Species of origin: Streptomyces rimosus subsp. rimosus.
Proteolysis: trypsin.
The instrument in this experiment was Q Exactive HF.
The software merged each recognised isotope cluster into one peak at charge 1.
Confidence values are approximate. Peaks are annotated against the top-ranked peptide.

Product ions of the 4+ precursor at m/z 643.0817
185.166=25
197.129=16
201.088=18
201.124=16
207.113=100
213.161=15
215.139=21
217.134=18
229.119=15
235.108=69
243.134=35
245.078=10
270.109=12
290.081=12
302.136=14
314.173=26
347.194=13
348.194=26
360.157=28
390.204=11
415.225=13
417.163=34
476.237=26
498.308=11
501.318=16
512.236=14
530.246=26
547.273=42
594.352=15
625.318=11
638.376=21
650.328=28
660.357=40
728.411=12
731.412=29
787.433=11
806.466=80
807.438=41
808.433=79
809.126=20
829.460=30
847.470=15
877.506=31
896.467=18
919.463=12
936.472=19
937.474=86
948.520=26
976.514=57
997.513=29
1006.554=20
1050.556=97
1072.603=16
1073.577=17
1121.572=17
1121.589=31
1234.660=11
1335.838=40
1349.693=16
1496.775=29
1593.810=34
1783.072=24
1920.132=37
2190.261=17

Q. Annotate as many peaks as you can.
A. y5 = 501.318 | y6 +H = 638.376 | y8 +PA = 806.466 | y9 +A = 877.506 | y10 +E = 1006.554 | y11 +D = 1121.572 | y12 +L = 1234.660 | y13 +D = 1349.693 | y14 +F = 1496.775 | y15 +P = 1593.810 | b4 = 498.308 | b7 +FTT = 847.470 | b8 +E = 976.514 | b9 +P = 1073.577 | b6-H2O = 728.411 | b7-H2O = 829.460 | a8 = 948.520 | internal PFD = 360.157

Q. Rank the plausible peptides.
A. LRVEFTTEPFDLDEAPAHAVVGR [99%]

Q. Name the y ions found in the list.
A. y5, y6, y8, y9, y10, y11, y12, y13, y14 and y15.

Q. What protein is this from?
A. Thiamine-binding protein domain-containing protein (SRIMR7_07865, A0ABY3YXF6), residues 4 to 26.